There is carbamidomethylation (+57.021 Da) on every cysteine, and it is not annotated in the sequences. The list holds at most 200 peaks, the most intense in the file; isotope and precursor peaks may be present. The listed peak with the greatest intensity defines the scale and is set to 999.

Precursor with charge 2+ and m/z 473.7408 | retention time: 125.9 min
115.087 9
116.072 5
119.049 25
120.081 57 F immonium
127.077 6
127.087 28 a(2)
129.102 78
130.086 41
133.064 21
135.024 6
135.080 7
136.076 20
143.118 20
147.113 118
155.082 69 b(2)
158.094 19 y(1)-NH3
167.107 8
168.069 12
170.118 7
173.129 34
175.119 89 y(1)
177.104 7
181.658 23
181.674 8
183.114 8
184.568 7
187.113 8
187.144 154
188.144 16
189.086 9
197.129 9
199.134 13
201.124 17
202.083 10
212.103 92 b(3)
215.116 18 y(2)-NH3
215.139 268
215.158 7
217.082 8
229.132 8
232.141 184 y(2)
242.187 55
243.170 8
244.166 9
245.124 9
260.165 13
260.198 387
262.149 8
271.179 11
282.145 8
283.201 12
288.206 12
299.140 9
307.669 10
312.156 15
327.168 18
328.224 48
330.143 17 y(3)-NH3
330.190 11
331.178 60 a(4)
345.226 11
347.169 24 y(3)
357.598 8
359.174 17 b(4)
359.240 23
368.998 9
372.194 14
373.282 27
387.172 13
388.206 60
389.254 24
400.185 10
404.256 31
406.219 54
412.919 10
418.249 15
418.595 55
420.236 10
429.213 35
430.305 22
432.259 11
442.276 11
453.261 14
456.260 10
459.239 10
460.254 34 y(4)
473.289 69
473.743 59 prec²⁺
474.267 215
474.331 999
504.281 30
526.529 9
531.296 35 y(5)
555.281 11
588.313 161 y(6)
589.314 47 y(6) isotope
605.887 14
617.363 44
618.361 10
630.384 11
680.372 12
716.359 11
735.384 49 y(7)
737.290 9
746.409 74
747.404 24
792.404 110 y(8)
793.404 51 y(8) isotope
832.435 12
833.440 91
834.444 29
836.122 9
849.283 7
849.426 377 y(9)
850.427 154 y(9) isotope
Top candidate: PGGFGALDGR (0.99)
Theoretical neutral mass: 945.4668 Da
Share of listed intensity explained: 31%
Source protein: Carboxylesterase/lipase Culp6 (cut6, O53581)
Order not fixed by the main ion series: none

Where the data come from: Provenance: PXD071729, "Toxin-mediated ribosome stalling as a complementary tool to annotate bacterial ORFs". The sample comes from Mycobacterium tuberculosis H37Rv. Digestion protease: trypsin. MS used: Orbitrap Eclipse.